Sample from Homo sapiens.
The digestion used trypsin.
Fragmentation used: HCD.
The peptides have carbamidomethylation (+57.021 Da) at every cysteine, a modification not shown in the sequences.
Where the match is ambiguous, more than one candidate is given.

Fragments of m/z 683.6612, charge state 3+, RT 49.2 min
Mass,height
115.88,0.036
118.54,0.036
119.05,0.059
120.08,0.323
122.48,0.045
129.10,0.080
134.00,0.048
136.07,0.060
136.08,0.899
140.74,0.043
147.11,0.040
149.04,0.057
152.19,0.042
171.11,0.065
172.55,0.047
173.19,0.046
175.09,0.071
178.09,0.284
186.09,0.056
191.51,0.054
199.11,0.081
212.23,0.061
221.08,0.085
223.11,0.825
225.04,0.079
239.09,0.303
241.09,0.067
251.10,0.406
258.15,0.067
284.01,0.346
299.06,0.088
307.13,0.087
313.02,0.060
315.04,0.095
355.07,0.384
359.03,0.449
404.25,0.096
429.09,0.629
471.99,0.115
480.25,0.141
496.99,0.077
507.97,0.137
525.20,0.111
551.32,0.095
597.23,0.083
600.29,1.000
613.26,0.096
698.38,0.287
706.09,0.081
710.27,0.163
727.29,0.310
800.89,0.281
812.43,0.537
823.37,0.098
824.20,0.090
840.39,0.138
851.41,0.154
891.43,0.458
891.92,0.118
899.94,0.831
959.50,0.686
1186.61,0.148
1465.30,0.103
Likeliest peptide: YSPTDNNANIFNFFKEK (confidence 99%)
PTMs: none; Chemical formula: C94H133N23O29; Explained intensity: 59%; Cleavages seen: 10 of 16
Peaks accounted for:
* 120.08 = F immonium
* 129.10 = y1-H2O
* 136.08 = Y immonium
* 147.11 = y1
* 171.11 = PT-CO internal
* 186.09 = NA internal
* 199.11 = PT internal
* 223.11 = a2
* 251.10 = b2
* 258.15 = y2-H2O
* 404.25 = y3
* 480.25 = y7++
* 551.32 = y4
* 600.29 = y15+++
* 613.26 = PTDNNA internal
* 698.38 = y5
* 800.89 = y13++
* 812.43 = y6
* 851.41 = y14++
* 891.43 = y15-NH3++
* 899.94 = y15++
* 959.50 = y7
* 1186.61 = y9